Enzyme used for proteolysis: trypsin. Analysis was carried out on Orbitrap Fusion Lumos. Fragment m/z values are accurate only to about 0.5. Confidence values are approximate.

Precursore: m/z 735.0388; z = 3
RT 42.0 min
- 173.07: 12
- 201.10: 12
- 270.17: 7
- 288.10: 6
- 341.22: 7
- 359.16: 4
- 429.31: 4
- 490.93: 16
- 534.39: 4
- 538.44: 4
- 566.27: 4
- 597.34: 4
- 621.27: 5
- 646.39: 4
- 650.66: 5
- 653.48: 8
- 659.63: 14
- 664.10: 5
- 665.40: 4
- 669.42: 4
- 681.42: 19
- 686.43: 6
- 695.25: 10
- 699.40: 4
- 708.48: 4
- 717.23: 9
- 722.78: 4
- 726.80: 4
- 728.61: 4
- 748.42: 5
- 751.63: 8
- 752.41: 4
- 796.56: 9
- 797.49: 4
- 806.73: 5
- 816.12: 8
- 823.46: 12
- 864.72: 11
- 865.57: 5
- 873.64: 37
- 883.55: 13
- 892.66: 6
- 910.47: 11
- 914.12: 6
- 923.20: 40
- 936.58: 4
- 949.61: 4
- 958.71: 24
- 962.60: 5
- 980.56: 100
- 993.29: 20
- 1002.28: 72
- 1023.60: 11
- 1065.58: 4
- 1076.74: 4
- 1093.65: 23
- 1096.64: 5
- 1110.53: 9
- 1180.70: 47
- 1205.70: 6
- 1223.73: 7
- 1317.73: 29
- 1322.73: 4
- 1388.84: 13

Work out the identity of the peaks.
[(534.39, "y4"), (681.42, "y5 +F"), (796.56, "y6 +D"), (883.55, "y7 +S"), (980.56, "y8 +P"), (490.93, "y8^2"), (1093.65, "y9 +L"), (1180.70, "y10 +S"), (1317.73, "y11 +H"), (659.63, "y11^2"), (1388.84, "y12 +A"), (751.63, "y13^2 +L"), (816.12, "y14^2 +E"), (873.64, "y15^2 +D"), (923.20, "y16^2 +V"), (958.71, "y17^2 +A"), (1002.28, "y18^2 +S"), (201.10, "b2 +AE"), (288.10, "b3 +S"), (359.16, "b4 +A"), (1023.60, "b10"), (1110.53, "b11 +S"), (1223.73, "b12 +L"), (962.60, "y8-H2O"), (864.72, "y15-H2O^2"), (914.12, "y16-H2O^2"), (949.61, "y17-H2O^2"), (993.29, "y18-H2O^2"), (270.17, "b3-H2O"), (1205.70, "b12-H2O"), (173.07, "a2"), (695.25, "y12^2 or b14-H2O^2")]

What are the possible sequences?
AESAVDELAHSLPSDFLVFR (99%)

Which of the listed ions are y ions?
y4, y5, y6, y7, y8, y9, y10, y11, y12, y13, y14, y15, y16, y17 and y18.

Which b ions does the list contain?
b2, b3, b4, b10, b11 and b12.

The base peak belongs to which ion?
m/z 980.56 corresponds to y8, i.e. the last 8 residues (PSDFLVFR), charge 1+.